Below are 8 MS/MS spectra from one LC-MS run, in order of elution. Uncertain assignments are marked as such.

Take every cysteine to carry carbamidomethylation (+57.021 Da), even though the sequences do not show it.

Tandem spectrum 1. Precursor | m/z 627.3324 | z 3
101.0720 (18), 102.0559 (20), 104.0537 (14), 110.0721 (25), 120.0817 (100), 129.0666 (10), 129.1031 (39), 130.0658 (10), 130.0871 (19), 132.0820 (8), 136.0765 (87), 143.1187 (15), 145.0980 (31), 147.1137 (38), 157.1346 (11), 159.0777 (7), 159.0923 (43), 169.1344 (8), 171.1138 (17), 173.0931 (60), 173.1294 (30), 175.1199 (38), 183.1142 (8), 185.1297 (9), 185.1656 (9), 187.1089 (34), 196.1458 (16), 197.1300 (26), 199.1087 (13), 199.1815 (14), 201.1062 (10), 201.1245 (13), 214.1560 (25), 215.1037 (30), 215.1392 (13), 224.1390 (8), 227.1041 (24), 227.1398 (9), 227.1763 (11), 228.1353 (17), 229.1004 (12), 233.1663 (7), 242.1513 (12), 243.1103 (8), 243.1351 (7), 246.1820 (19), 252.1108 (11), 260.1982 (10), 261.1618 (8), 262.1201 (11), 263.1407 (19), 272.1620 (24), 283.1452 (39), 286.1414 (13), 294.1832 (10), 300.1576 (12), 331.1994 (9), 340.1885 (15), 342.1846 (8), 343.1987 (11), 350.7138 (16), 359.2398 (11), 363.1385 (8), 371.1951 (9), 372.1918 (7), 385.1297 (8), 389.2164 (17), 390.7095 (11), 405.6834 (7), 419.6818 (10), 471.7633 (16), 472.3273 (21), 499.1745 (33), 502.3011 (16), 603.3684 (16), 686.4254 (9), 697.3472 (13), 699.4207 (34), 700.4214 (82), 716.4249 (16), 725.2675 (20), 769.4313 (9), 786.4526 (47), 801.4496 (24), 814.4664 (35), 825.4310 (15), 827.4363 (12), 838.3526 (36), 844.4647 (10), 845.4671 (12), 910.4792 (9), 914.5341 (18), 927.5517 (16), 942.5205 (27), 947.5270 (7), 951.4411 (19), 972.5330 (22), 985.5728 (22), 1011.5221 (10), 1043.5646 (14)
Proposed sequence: SCHNPELILNPMIIAR at M+2
Probability correct: 99%
Runners-up: none
Fragment matches:
- 175.1199: y1
- 359.2398: y3
- 472.3273: y4
- 603.3684: y5
- 700.4214: y6
- 350.7138: y6(2+)
- 814.4664: y7
- 927.5517: y8
- 385.1297: b3
- 499.1745: b4
- 725.2675: b6
- 363.1385: b6(2+)
- 838.3526: b7
- 419.6818: b7(2+)
- 951.4411: b8
- 340.1885: int(PEL)
- 342.1846: int(PMI)
- 102.0559: imm(E)
- 104.0537: imm(M)
- 110.0721: imm(H)

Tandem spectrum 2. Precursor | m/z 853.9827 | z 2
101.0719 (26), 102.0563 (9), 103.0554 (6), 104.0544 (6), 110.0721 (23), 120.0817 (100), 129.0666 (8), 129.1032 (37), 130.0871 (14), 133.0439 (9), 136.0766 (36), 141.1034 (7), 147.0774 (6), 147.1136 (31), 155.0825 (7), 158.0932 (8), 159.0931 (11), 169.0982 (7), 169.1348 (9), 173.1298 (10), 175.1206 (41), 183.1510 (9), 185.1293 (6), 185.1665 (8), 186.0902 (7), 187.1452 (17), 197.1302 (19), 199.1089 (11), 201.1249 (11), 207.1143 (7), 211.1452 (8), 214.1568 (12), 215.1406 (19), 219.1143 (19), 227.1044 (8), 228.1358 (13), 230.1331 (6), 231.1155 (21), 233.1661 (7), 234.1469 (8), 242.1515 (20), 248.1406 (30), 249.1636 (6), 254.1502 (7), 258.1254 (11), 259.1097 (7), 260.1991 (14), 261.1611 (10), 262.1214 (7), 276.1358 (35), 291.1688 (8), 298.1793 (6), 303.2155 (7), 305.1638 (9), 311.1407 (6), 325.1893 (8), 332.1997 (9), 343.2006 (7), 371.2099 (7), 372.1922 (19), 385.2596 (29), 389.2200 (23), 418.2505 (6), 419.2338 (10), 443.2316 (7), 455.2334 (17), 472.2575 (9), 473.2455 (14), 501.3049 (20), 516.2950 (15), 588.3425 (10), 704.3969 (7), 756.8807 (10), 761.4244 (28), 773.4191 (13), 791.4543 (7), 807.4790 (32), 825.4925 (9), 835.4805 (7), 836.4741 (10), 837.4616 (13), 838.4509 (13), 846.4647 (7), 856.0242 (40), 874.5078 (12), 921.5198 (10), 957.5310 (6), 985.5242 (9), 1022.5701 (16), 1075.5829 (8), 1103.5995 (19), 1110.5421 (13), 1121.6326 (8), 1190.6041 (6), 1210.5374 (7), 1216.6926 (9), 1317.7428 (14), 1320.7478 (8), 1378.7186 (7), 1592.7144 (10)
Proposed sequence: QFITLTQLGGNATTLK at M+1
Probability correct: 99%
Runners-up: none
Fragment matches:
- 147.1136: y1
- 260.1991: y2
- 761.4244: y8
- 874.5078: y9
- 1103.5995: y11
- 1216.6926: y12
- 1317.7428: y13
- 276.1358: b2
- 389.2200: b3
- 704.3969: b6
- 129.1032: y1-H2O
- 130.0871: y1-NH3
- 516.2950: y5-NH3
- 258.1254: b2-H2O
- 259.1097: b2-NH3
- 371.2099: b3-H2O
- 372.1922: b3-NH3
- 472.2575: b4-H2O
- 473.2455: b4-NH3
- 985.5242: b9-NH3
- 101.0719: a1
- 248.1406: a2
- 228.1358: int(LGG)
- 325.1893: int(LTQ-H2O)
- 343.2006: int(LTQ)
- 120.0817: imm(F)

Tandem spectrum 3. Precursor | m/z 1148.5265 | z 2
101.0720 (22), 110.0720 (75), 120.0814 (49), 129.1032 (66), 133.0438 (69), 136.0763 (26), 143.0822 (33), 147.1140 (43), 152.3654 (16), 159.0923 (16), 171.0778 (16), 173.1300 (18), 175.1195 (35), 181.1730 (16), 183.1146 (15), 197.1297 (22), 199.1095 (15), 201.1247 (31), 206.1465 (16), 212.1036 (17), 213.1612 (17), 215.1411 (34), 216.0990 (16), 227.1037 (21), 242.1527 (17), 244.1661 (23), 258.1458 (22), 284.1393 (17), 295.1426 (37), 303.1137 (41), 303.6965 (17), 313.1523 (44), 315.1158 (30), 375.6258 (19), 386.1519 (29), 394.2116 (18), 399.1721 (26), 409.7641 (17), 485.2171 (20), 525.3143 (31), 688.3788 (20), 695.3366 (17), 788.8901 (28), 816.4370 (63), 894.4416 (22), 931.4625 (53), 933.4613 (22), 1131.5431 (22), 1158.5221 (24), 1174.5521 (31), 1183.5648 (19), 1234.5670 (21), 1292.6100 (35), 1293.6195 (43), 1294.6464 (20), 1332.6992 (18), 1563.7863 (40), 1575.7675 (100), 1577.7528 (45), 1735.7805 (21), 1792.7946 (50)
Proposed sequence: AACTVGCPWDFVDGAYHLQK at M+1
Probability correct: 99%
Runners-up: none
Fragment matches:
- 147.1140: y1
- 525.3143: y4
- 688.3788: y5
- 816.4370: y7
- 931.4625: y8
- 1292.6100: y11
- 1575.7675: y13
- 1735.7805: y14
- 1792.7946: y15
- 143.0822: b2
- 303.1137: b3
- 129.1032: y1-H2O
- 258.1458: y2-NH3
- 386.1519: b4-H2O
- 485.2171: b5-H2O
- 101.0720: imm(Q)
- 110.0720: imm(H)
- 120.0814: imm(F)
- 133.0438: imm(C(cam))
- 136.0763: imm(Y)
- 159.0923: imm(W)
- 1293.6195: y11 isotope

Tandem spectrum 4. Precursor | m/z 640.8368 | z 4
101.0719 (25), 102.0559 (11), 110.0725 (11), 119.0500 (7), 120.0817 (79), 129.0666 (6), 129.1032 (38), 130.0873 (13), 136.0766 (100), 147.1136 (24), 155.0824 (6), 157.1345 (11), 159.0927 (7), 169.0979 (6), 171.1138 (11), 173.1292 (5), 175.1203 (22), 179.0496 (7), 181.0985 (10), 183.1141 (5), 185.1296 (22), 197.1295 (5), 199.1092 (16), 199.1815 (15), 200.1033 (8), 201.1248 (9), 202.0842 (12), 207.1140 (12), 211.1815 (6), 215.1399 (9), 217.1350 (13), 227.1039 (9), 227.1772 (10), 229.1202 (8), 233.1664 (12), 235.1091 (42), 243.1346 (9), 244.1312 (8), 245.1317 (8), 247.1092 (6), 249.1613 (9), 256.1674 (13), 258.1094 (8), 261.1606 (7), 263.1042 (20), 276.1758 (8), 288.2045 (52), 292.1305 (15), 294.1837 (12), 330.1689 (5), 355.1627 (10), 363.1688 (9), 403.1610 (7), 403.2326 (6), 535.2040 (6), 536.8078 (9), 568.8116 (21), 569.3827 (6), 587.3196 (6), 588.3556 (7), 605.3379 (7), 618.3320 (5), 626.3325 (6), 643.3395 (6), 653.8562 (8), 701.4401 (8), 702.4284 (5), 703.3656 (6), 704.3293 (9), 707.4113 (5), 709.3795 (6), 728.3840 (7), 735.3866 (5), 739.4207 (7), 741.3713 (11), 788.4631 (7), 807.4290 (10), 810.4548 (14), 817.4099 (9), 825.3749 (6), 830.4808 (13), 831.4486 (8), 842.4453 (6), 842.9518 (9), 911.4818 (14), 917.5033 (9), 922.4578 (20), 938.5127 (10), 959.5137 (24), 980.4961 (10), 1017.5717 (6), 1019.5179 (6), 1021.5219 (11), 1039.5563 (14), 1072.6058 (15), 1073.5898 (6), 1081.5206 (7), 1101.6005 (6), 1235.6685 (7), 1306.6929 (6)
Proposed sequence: unidentified

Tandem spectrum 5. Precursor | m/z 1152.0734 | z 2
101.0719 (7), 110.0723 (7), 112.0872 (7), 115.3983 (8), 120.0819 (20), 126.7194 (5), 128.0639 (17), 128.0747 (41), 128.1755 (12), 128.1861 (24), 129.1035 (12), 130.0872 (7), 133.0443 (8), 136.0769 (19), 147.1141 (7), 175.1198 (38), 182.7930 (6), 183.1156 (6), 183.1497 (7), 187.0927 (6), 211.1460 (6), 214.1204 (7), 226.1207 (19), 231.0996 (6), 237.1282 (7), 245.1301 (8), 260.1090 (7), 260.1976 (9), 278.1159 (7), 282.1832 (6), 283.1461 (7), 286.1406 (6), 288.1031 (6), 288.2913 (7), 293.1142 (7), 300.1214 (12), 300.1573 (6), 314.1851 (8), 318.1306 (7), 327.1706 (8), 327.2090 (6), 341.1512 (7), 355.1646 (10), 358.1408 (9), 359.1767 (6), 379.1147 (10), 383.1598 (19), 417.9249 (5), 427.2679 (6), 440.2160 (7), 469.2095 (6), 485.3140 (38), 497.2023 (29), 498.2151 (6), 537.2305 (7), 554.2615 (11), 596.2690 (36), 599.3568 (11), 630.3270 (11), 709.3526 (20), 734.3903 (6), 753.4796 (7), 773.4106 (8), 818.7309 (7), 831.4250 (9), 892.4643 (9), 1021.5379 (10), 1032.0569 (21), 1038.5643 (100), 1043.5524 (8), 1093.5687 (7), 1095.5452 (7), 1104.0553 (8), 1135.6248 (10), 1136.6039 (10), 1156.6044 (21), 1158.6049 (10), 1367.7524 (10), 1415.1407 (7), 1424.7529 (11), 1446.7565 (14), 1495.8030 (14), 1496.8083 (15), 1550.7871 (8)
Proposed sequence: ETSMCVVACLIPQDVNPQLK at M+1
Probability correct: 90%
Runners-up: none
Fragment matches:
- 147.1141: y1
- 260.1976: y2
- 485.3140: y4
- 599.3568: y5
- 1038.5643: y9
- 1424.7529: y12
- 1495.8030: y13
- 231.0996: b2
- 318.1306: b3
- 129.1035: y1-H2O
- 130.0872: y1-NH3
- 1021.5379: y9-NH3
- 300.1214: b3-H2O
- 359.1767: int(CVV)
- 379.1147: int(SMC)
- 440.2160: int(PQDV)
- 554.2615: int(PQDVN)
- 101.0719: imm(Q)
- 133.0443: imm(C(cam))
- 1496.8083: y13 isotope

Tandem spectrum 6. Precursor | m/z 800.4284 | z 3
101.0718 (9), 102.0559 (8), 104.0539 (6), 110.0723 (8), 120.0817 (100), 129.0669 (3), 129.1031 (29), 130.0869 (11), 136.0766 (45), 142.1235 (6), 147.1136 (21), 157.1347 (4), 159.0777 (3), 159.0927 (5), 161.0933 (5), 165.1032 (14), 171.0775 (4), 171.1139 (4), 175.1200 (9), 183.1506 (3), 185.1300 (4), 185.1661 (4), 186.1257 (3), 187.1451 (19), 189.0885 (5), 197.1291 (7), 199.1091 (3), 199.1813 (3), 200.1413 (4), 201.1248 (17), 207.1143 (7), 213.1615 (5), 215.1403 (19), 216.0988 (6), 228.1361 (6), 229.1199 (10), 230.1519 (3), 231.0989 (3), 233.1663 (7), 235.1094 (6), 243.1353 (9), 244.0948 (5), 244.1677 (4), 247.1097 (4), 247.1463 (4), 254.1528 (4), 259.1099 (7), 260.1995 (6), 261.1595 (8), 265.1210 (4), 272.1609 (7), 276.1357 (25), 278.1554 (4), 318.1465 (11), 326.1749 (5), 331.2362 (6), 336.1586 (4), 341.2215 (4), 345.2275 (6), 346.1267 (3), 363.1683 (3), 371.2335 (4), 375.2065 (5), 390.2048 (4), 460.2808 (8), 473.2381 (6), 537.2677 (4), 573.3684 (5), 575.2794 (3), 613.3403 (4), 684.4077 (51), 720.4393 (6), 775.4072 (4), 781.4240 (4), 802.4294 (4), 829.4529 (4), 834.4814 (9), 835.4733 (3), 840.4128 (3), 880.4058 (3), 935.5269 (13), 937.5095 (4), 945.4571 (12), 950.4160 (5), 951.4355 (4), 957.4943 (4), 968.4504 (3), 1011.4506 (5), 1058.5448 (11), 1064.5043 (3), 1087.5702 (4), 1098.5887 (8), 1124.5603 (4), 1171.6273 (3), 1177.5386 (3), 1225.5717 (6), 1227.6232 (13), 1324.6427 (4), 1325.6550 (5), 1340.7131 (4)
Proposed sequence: ITEDTKQELIEYTNFIEALK at M+1
Probability correct: 90%
Runners-up: none
Fragment matches:
- 147.1136: y1
- 260.1995: y2
- 331.2362: y3
- 460.2808: y4
- 573.3684: y5
- 720.4393: y6
- 834.4814: y7
- 935.5269: y8
- 1098.5887: y9
- 1227.6232: y10
- 1340.7131: y11
- 215.1403: b2
- 945.4571: b8
- 473.2381: b8(2+)
- 1058.5448: b9
- 1171.6273: b10
- 129.1031: y1-H2O
- 130.0869: y1-NH3
- 197.1291: b2-H2O
- 326.1749: b3-H2O
- 187.1451: a2
- 157.1347: int(AL-CO)
- 185.1300: int(AL)
- 216.0988: int(TN)
- 230.1519: int(TK)
- 231.0989: int(TE)
- 233.1663: int(FI-CO)
- 243.1353: int(EL)
- 247.1097: int(YT-H2O)
- 261.1595: int(FI)
- 265.1210: int(YT)
- 346.1267: int(TED)
- 363.1683: int(TNF)
- 375.2065: int(NFI)
- 390.2048: int(FIE)
- 101.0718: imm(Q)
- 102.0559: imm(E)
- 120.0817: imm(F)
- 136.0766: imm(Y)

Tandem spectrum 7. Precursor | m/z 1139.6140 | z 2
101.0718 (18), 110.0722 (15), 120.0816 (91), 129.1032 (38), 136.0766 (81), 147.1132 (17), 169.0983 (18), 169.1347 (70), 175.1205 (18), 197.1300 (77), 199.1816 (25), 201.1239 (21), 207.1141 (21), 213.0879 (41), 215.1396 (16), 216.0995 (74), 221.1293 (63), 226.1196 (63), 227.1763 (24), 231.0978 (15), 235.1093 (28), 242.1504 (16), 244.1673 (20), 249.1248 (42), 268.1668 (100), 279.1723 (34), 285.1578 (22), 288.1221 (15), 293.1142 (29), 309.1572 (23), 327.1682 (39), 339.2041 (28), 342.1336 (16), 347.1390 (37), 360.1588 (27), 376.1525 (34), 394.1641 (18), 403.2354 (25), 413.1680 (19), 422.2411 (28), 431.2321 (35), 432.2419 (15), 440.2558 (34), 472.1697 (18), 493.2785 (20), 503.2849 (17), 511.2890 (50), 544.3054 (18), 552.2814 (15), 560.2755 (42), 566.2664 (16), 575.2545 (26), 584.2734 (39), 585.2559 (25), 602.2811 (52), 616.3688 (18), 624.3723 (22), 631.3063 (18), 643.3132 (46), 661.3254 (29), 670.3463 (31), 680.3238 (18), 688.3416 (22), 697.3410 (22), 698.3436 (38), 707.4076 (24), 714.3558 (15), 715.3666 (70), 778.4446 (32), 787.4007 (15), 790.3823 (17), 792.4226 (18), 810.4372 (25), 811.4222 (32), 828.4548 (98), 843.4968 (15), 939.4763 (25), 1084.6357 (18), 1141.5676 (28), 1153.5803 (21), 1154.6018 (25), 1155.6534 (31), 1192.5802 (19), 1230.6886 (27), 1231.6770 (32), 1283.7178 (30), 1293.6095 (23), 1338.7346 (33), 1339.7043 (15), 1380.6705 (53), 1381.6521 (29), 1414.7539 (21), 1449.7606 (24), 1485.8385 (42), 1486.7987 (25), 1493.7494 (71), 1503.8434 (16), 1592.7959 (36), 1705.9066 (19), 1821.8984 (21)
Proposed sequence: IISTEGNIPQTLAPVAYETFI at M+1
Probability correct: 80%
Runners-up: none
Fragment matches:
- 279.1723: y2
- 939.4763: y8
- 1449.7606: y13
- 227.1763: b2
- 544.3054: b5
- 715.3666: b7
- 828.4548: b8
- 1154.6018: b11
- 1338.7346: b13
- 697.3410: b7-H2O
- 698.3436: b7-NH3
- 810.4372: b8-H2O
- 811.4222: b8-NH3
- 199.1816: a2
- 268.1668: int(APV)
- 285.1578: int(GNI)
- 288.1221: int(TEG)
- 309.1572: int(PQT-H2O)
- 327.1682: int(PQT)
- 339.2041: int(IPQ)
- 376.1525: int(YET-H2O)
- 394.1641: int(YET)
- 431.2321: int(PVAY)
- 440.2558: int(IPQT)
- 511.2890: int(PQTLA)
- 560.2755: int(PVAYE)
- 661.3254: int(PVAYET)
- 101.0718: imm(Q)
- 120.0816: imm(F)
- 136.0766: imm(Y)

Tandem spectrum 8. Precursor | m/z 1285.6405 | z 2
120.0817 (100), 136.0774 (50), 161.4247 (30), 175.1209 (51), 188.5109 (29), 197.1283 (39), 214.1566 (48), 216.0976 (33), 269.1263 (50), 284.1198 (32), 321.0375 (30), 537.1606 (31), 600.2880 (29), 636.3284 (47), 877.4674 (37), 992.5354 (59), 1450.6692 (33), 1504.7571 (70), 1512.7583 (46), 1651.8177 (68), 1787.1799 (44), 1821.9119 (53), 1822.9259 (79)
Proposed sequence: ATNANFEGLFTNNAINQLWFQR at M+1
Probability correct: 85%
Runners-up: none
Fragment matches:
- 175.1209: y1
- 636.3284: y4
- 877.4674: y6
- 1504.7571: y12
- 1651.8177: y13
- 1821.9119: y15
- 269.1263: b3-H2O
- 216.0976: int(TN)
- 120.0817: imm(F)
- 1822.9259: y15 isotope

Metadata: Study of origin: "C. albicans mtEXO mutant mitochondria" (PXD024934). The sample was prepared from Candida albicans. Conditions of this sample: material: isolated mitochondria; extract: FASP trypsin digest. Protease for the digest: trypsin. These are HCD spectra acquired on LTQ Orbitrap Elite.